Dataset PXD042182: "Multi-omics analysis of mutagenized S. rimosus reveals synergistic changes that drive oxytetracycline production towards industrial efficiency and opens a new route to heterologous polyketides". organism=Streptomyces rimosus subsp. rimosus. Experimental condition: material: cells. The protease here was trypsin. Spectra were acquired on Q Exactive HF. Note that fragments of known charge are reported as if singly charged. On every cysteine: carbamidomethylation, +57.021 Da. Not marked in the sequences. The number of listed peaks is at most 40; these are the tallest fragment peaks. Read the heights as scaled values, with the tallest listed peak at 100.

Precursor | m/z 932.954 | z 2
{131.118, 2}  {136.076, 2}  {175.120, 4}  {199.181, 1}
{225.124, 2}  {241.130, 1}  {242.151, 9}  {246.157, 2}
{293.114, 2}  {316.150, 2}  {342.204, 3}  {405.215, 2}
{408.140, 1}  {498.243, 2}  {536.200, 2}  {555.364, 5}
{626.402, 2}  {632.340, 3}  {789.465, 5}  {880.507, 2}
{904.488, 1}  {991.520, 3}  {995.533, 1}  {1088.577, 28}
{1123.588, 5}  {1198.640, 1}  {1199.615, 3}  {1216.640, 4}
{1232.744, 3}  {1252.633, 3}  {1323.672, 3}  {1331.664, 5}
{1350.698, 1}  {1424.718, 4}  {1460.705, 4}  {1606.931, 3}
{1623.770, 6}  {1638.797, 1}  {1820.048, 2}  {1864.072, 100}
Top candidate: IQYEDQPSDYAPVALR
Probability correct: 99%
Modified residues: none; Monoisotopic mass: 1863.9003 Da; Share of listed intensity explained: 37%; Bond coverage: 11 of 15; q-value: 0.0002; From protein: DUF8094 domain-containing protein (SRIMR7_29545, A0ABY3Z918)
Marked peaks: 136.076: Imm-Y; 175.120: y1; 225.124: b2-NH3; 242.151: b2; 405.215: b3; 408.140: internal-YED; 536.200: internal-QYED; 555.364: y5; 626.402: y6; 789.465: y7; 904.488: y8; 991.520: y9; 1088.577: y10; 1199.615: y11-NH3; 1216.640: y11; 1331.664: y12; 1460.705: y13; 1623.770: y14